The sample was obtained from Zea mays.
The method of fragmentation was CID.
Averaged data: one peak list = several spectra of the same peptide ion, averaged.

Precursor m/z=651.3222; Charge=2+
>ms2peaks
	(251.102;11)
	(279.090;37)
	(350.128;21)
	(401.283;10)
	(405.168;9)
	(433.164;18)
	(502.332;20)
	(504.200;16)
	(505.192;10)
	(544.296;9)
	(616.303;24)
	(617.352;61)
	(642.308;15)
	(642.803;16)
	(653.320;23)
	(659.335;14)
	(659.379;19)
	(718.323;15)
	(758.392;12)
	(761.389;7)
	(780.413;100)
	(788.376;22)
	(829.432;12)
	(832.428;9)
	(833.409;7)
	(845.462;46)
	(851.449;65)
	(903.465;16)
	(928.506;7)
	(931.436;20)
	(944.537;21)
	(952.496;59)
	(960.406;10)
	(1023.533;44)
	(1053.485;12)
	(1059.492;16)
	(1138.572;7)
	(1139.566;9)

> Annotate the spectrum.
{"401.283": "y3 +ILR", "502.332": "y4 +T", "617.352": "y5 +N(deam)", "780.413": "y6 +Y", "851.449": "y7 +A", "952.496": "y8 +T", "1023.533": "y9 +A", "1138.572": "y10 +D", "279.090": "b2 +YD", "350.128": "b3 +A", "433.164": "b4-H2O", "504.200": "b5-H2O", "251.102": "a2", "642.308": "parent-H2O^2", "642.803": "parent-NH3^2", "1139.566": "y10 13C"}

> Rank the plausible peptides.
YDATAYN(deam)TILR - near certain